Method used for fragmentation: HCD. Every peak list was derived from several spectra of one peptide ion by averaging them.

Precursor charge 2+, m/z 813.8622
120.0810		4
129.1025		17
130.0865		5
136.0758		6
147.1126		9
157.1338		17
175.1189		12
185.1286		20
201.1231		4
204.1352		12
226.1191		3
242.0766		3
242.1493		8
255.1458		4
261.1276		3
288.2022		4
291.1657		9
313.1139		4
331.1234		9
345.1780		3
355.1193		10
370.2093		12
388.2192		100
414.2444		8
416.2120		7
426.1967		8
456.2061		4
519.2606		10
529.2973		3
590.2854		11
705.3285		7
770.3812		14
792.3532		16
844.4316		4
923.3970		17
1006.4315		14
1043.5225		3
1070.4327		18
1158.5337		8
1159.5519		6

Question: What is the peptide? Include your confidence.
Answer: IAGSDIM(ox)MSDAMPSGK (prob. 95%)

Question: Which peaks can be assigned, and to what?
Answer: 388.2192 is y4 | 185.1286 is b2 | 1070.4327 is y10 | 923.3970 is y9 | 157.1338 is a2 | 129.1025 is y1-H2O | 792.3532 is y8 | 1006.4315 is y10-CH4SO | 204.1352 is y2 | 370.2093 is y4-H2O | 519.2606 is y5 | 331.1234 is internal-AGSD | 291.1657 is y3 | 147.1126 is y1 | 426.1967 is b5-H2O | 242.1493 is b3 | 705.3285 is y7 | 130.0865 is y1-NH3 | 261.1276 is internal-IM(ox)